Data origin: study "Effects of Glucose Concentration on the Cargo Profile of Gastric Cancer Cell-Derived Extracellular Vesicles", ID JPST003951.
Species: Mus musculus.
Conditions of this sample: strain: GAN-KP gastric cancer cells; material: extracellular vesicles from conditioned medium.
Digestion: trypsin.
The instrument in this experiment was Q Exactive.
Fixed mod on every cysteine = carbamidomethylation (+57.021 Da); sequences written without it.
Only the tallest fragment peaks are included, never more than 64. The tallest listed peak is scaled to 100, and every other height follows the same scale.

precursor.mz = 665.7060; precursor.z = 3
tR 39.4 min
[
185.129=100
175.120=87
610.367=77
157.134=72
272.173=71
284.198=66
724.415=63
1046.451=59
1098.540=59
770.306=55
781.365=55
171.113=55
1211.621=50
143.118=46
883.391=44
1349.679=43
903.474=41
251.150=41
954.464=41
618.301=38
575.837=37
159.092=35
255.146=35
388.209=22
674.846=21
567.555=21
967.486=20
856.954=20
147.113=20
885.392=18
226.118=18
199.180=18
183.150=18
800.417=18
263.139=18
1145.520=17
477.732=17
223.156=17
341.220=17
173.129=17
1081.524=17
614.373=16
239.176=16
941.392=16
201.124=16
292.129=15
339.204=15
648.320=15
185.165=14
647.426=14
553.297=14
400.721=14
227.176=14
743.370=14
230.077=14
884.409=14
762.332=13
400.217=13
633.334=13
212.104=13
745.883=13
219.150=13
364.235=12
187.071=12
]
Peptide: VAILLHHIMQDNPQLPR, 0.99
Modified residues: none; Molecular formula: C89H147N27O23S; Calculated mass: 1994.0884 Da; Share of listed intensity explained: 37%; Bonds covered: 10 of 16; Residues the ladder does not order: V1-A2, M9-D11, P13-L15
Assignments: 143.118 a2+, 171.113 b2+, 175.120 y1+, 255.146 y2-NH3+, 272.173 y2+, 284.198 b3+, 339.204 int. PQL, 364.235 int. LLH, 388.209 int. LHH, 610.367 y5+, 647.426 b6+, 674.846 y11++, 724.415 y6+, 743.370 y12++, 1098.540 y9+, 1211.621 y10+